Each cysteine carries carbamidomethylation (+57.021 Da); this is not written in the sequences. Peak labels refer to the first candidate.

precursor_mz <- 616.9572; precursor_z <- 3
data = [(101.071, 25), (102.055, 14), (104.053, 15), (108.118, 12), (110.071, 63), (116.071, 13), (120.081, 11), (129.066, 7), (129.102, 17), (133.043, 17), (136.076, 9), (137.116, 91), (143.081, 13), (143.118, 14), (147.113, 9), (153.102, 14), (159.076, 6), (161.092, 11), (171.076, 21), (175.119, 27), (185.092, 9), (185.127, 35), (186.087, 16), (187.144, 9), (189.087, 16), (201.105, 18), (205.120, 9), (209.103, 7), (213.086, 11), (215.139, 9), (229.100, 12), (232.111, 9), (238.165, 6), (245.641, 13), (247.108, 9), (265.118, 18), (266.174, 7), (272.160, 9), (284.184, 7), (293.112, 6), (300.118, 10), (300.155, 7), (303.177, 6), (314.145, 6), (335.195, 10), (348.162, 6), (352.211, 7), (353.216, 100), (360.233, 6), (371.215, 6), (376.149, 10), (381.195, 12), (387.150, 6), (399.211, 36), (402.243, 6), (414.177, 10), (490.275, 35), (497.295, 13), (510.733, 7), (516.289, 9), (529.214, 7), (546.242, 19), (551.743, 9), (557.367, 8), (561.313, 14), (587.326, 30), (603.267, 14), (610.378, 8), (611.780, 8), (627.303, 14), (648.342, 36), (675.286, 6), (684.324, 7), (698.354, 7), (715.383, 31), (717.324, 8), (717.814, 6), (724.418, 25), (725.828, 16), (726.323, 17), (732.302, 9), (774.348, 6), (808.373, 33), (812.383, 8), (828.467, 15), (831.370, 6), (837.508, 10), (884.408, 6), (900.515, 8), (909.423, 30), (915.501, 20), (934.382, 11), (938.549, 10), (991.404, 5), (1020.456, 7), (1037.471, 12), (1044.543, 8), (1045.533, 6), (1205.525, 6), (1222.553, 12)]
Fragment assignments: 101.071 = imm(Q) | 104.053 = imm(M) | 110.071 = imm(H) | 120.081 = imm(F) | 133.043 = imm(C(cam)) | 185.127 = y1 | 245.641 = y4^2 | 266.174 = b2-18 | 284.184 = b2 | 314.145 = internal GQQ | 353.216 = y3 | 371.215 = a3 | 399.211 = b3 | 414.177 = internal PMGQ | 490.275 = y4 | 510.733 = y9-17^2 | 561.313 = y5 | 603.267 = y11-17^2 | 611.780 = y11^2 | 627.303 = b5 | 648.342 = y6 | 684.324 = b6 | 725.828 = y13^2 | 808.373 = y7 | 812.383 = b7 | 909.423 = y8 | 1020.456 = y9-17 | 1037.471 = y9 | 1205.525 = y11-17 | 1222.553 = y11
Leading candidate: K(+8.01)FDPMGQQTCSAHPAR(+10.01), high
Formula: C64[13C]12H119N19[15N]6O24S2
Monoisotopic mass: 1847.8526 Da
Error: -1.5 ppm
Matched intensity: 41%
Bond coverage: 12 of 15
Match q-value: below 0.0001

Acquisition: The analysed material came from Homo sapiens. Recorded for this sample: strain: HEK293T; material: nuclear extract pull-down; extract: mononucleosome pull-down, in-gel digest; bait: H2AK119ub1 mononucleosome and unmodified H2A mononucleosome mixed. The sample was digested using trypsin. The spectra come from Q Exactive, and fragmentation was by HCD.